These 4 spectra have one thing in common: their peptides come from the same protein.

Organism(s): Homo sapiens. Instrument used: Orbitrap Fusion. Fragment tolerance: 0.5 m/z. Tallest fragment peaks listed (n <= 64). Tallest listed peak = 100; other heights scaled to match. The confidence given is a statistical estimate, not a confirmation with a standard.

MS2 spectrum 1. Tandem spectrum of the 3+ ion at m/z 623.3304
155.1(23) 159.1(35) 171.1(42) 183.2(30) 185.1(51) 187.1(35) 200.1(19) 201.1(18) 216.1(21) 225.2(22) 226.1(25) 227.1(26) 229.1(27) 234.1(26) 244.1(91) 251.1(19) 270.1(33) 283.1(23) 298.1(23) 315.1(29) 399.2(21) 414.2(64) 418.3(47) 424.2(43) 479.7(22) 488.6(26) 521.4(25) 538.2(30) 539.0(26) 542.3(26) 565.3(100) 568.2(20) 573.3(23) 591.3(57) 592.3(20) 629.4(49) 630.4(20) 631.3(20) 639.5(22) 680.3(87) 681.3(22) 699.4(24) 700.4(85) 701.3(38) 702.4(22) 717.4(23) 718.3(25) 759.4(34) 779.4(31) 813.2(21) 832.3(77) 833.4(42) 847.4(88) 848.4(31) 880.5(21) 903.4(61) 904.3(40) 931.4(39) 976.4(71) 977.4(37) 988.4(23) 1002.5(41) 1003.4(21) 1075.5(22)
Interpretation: K[+8.0142]PIEDPANDTVDFPK[+8.0142]R[+10.0083] - firm, 99%
Annotated peaks:
- y1 +R[+10.0083], 185.1
- y3 +PK[+8.0142], 418.3
- y4 +F, 565.3
- y4^2, 283.1
- y5 +D, 680.3
- y6 +V, 779.4
- y7 +T, 880.5
- y11^2, 639.5
- b2 +K[+8.0142]P, 234.1
- b5 +IED, 591.3
- b7 +PA, 759.4
- b9 +ND, 988.4
- b2-18, 216.1
- b5-18, 573.3
- b5 iso1, 592.3
- y5 iso1, 681.3

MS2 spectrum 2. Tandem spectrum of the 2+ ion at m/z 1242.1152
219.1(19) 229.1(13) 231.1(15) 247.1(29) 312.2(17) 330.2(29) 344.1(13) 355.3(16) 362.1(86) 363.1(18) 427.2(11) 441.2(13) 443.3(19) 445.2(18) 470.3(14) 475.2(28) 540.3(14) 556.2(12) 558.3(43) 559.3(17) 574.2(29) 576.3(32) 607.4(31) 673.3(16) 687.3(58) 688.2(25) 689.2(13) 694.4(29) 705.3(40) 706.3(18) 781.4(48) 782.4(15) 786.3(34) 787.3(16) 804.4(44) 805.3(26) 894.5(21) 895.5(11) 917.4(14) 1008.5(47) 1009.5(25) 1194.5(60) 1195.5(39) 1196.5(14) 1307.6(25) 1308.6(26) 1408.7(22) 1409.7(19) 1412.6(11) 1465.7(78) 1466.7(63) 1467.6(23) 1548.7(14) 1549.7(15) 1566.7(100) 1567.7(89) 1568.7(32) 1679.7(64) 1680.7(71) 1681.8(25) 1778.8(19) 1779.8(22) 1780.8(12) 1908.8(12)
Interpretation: DMDLTEVITGTLWNLSSHDSIK[+8.0142] - firm, 99%
Annotated peaks:
- y3 +SIK[+8.0142], 355.3
- y4 +D, 470.3
- y5 +H, 607.4
- y6 +S, 694.4
- y7 +S, 781.4
- y8 +L, 894.5
- y9 +N, 1008.5
- y10 +W, 1194.5
- y11 +L, 1307.6
- y12 +T, 1408.7
- y13 +G, 1465.7
- y14 +T, 1566.7
- y15 +I, 1679.7
- b2 +DM, 247.1
- b3 +D, 362.1
- b4 +L, 475.2
- b5 +T, 576.3
- b6 +E, 705.3
- b7 +V, 804.4
- b8 +I, 917.4
- y14-18, 1548.7
- b2-18, 229.1
- b3-18, 344.1
- b5-18, 558.3
- b6-18, 687.3
- b7-18, 786.3
- a2, 219.1
- b3 iso1, 363.1
- b5-18 iso1, 559.3
- b6-18 iso1, 688.2
- b6 iso1, 706.3
- y7 iso1, 782.4
- b7-18 iso1, 787.3
- b7 iso1, 805.3
- y8 iso1, 895.5
- y9 iso1, 1009.5
- y10 iso1, 1195.5
- y12 iso1, 1409.7
- y13 iso1, 1466.7
- y14 iso1, 1567.7
- y15 iso1, 1680.7

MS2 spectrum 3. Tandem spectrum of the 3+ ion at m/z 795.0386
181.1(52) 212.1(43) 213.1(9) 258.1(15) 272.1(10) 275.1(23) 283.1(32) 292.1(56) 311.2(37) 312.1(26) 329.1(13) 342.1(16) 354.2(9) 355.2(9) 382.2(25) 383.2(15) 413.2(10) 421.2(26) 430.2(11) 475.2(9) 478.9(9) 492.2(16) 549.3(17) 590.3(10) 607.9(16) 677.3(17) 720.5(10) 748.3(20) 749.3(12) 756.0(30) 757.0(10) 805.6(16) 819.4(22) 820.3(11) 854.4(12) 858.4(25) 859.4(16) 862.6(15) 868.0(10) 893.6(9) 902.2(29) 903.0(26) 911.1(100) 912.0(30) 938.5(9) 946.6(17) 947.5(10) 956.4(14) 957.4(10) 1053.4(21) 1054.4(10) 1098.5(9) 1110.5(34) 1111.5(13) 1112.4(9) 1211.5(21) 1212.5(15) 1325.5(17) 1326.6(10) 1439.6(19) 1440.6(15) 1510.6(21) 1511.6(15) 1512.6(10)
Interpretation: YQEAAPNVANNTGPHAASC[+57.0215]FGAK[+8.0142] - firm, 99%
Annotated peaks:
- y3 +GAK[+8.0142], 283.1
- y4 +F, 430.2
- y5 +C[+57.0215], 590.3
- y6 +S, 677.3
- y7 +A, 748.3
- y8 +A, 819.4
- y9 +H, 956.4
- y9^2, 478.9
- y10 +P, 1053.4
- y12 +TG, 1211.5
- y13 +N, 1325.5
- y14 +N, 1439.6
- y14^2, 720.5
- y15 +A, 1510.6
- y15^2, 756.0
- y16^2 +V, 805.6
- y17^2 +N, 862.6
- y18^2 +P, 911.1
- y18^3, 607.9
- y19^2 +A, 946.6
- b2 +YQ, 292.1
- b3 +E, 421.2
- b4 +A, 492.2
- y4-17, 413.2
- b2-17, 275.1
- y11 or y22^2, 1110.5
- y7 iso1, 749.3
- y8 iso1, 820.3
- y9 iso1, 957.4
- y10 iso1, 1054.4
- y12 iso1, 1212.5
- y13 iso1, 1326.6
- y14 iso1, 1440.6
- y15 iso1, 1511.6

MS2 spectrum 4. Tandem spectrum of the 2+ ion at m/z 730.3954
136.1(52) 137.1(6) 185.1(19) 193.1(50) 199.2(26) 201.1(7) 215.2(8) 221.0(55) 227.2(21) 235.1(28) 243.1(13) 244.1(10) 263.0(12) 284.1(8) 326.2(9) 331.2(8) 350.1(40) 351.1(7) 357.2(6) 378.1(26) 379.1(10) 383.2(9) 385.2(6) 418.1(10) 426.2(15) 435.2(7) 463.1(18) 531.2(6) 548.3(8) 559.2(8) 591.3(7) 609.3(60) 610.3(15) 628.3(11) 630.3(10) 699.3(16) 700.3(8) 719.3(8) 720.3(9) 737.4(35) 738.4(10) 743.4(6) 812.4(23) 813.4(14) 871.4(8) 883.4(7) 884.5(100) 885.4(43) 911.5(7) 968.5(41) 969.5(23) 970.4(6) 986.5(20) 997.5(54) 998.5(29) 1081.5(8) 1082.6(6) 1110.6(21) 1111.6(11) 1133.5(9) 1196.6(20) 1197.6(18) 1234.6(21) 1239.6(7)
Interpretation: GYELLFQPEVVR[+10.0083] - firm, 99%
Annotated peaks:
- y1 +R[+10.0083], 185.1
- y2 +V, 284.1
- y3 +V, 383.2
- y5 +PE, 609.3
- y6 +Q, 737.4
- y7 +F, 884.5
- y8 +L, 997.5
- y9 +L, 1110.6
- y10 +E, 1239.6
- b2 +GY, 221.0
- b3 +E, 350.1
- b4 +L, 463.1
- y5-18, 591.3
- y6-18, 719.3
- y6-17, 720.3
- b5-17, 559.2
- a2, 193.1
- a4, 435.2
- a5, 548.3
- imm(Y), 136.1
- b3 iso1, 351.1
- y5 iso1, 610.3
- y6 iso1, 738.4
- y7 iso1, 885.4
- y8 iso1, 998.5
- y9 iso1, 1111.6

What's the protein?
Catenin delta-1 (CTNND1, O60716).

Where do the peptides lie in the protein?
DMDLTEVITGTLWNLSSHDSIK (465-486), YQEAAPNVANNTGPHAASCFGAK (600-622), KPIEDPANDTVDFPKR (634-649), GYELLFQPEVVR (655-666).

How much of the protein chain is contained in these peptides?
Covered residues: 73/968 (8%).